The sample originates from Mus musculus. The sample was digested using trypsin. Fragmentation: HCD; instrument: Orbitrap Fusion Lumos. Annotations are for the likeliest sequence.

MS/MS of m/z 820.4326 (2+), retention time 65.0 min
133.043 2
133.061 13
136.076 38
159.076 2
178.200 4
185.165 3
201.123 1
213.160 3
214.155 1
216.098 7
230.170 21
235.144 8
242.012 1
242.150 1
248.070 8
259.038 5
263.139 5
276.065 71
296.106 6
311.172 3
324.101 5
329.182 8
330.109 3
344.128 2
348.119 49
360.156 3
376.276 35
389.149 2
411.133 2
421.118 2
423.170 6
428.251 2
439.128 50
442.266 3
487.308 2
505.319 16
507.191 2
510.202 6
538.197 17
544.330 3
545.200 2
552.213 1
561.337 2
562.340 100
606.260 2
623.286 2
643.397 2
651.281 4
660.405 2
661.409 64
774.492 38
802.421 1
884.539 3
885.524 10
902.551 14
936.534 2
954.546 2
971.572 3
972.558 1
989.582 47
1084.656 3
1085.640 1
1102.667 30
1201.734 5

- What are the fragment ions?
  {"y3": 562.340, "b2": 276.065, "y4": 661.409, "b3": 439.128, "y7": 989.582, "immonium Y": 136.076, "y5": 774.492, "y1": 376.276, "y8": 1102.667, "intact tag": 230.170, "b4": 538.197, "y2": 505.319, "y6": 902.551, "y6-NH3": 885.524, "a2": 248.070, "internal LSQ": 329.182, "internal YV-CO": 235.144, "internal SQ": 216.098, "internal C(cam)YV": 423.170, "internal C(cam)Y-CO": 296.106, "a4": 510.202, "y9": 1201.734, "internal C(cam)Y": 324.101, "internal YV": 263.139, "b5": 651.281, "y7-H2O": 971.572, "y6-H2O": 884.539, "internal LSQ-H2O": 311.172, "internal LSQL": 442.266, "y8-H2O": 1084.656, "internal VL": 213.160, "y3-H2O": 544.330, "internal VL-CO": 185.165, "y2-H2O": 487.308, "a3": 411.133, "b3-H2O": 421.118, "a5": 623.286, "y4-H2O": 643.397, "internal VLSQ": 428.251, "immonium C(cam)": 133.043, "internal QL-CO": 214.155, "internal LS": 201.123, "y8-NH3": 1085.640, "internal QL": 242.150, "y7-NH3": 972.558}

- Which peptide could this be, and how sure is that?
  DC(cam)YVLSQLVGEK(tmt)
Confidence: secure, 99%

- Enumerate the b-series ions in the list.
  b2, b3, b4 and b5.

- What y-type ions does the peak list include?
  y1, y2, y3, y4, y5, y6, y7, y8 and y9.

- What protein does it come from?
  Arsenite methyltransferase (As3mt, Q91WU5), residues 85 to 96.

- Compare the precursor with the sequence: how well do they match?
  The mass error is +1.0 ppm, as the calculated m/z is 820.4318.